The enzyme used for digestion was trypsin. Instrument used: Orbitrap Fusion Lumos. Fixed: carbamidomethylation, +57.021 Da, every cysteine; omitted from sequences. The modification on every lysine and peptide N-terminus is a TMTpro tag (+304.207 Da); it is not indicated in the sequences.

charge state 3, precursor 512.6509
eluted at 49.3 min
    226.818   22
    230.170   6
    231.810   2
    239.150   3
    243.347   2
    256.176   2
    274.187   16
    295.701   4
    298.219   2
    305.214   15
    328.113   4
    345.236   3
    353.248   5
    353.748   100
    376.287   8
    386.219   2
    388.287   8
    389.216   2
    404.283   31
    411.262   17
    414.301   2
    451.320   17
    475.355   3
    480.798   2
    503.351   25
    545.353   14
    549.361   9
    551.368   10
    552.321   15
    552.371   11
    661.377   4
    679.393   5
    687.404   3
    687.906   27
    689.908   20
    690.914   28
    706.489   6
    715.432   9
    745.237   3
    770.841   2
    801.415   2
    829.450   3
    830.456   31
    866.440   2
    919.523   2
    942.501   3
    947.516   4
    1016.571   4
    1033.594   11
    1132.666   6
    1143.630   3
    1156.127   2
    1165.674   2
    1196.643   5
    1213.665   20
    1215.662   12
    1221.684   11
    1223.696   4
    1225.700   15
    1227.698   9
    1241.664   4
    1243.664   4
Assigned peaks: 451.320 is y1 +K | 706.489 is y3 +VR | 353.748 is y3++ | 411.262 is y4++ +D | 1033.594 is y6 +PD | 1132.666 is y7 +V | 404.283 is b1 +V | 503.351 is b2 +V | 715.432 is b4 +PD | 830.456 is b5 +D | 295.701 is y2-NH3++ | 345.236 is y3-NH3++ | 919.523 is y5-NH3 | 1016.571 is y6-NH3 | 376.287 is a1 | 475.355 is a2 | 256.176 is internal VR | 328.113 is internal PDD | 305.214 is whole tag
Peptide candidates:
1. VVPDDVRK - very high
Theoretical neutral mass: 1534.9328 Da; Matched intensity: 48%; Measured neutral mass: 1534.931 Da